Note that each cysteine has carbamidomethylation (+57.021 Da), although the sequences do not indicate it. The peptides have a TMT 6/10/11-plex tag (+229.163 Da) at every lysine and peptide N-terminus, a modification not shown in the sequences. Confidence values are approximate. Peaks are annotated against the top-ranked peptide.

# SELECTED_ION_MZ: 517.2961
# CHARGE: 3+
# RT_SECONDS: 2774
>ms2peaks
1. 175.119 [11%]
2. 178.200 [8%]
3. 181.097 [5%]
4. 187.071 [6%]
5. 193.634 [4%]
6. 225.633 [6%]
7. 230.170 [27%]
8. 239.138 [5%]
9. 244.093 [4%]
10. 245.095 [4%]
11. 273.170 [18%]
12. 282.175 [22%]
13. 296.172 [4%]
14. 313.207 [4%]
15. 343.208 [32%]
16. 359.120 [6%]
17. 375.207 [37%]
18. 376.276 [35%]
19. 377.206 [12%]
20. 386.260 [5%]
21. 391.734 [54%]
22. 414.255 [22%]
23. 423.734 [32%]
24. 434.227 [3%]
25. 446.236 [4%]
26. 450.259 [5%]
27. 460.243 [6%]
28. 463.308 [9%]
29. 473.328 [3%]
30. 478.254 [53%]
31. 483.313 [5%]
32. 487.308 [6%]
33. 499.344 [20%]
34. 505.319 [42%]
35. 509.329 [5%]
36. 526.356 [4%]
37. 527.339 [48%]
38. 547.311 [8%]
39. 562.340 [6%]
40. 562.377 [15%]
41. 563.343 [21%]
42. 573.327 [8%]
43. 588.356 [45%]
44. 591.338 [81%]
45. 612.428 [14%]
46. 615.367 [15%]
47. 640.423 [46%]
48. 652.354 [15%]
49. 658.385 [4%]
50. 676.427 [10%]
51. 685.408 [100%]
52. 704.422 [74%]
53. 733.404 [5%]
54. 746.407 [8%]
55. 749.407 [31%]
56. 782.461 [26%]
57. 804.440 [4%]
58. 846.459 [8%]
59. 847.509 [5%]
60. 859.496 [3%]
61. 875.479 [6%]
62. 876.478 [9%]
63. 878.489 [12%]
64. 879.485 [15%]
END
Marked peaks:
376.28  y1+ +K
505.32  y2+ +E
652.35  y3+ +M(ox)
749.41  y4+ +P
375.21  y4++
846.46  y5+ +P
423.73  y5++
377.21  b1+ +M(ox)
478.25  b2+ +T
591.34  b3+ +I
704.42  b4+ +L
487.31  y2-H2O+
588.36  y3-CH4SO+
685.41  y4-CH4SO+
343.21  y4-CH4SO++
782.46  y5-CH4SO+
391.73  y5-CH4SO++
414.26  b2-CH4SO+
460.24  b2-H2O+
527.34  b3-CH4SO+
573.33  b3-H2O+
640.42  b4-CH4SO+
450.26  a2+
563.34  a3+
676.43  a4+
230.17  cleaved tag
Proposed peptide: M(ox)TILPPM(ox)EK (99%)
Mods: oxidation on M1 and oxidation on M7 | Formula: C63[13C]8H122N12[15N]2O19S2 | Monoisotopic mass: 1548.8661 Da | Share of listed intensity explained: 75% | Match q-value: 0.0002 | Source protein: Alanine aminotransferase 1 (Gpt, Q8QZR5) | Organism: Mus musculus | Precursor neutral mass: 1548.866 Da
Likely interfering peptide: ASINMLR [z=2] - y1+ 175.12, b4+ 615.37, y6+ 733.40, b5+ 746.41, b6+ 859.50

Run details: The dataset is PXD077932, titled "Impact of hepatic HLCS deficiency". The sample was prepared from Mus musculus. Enzyme: trypsin. Instrument and fragmentation method: Orbitrap Fusion Lumos, HCD.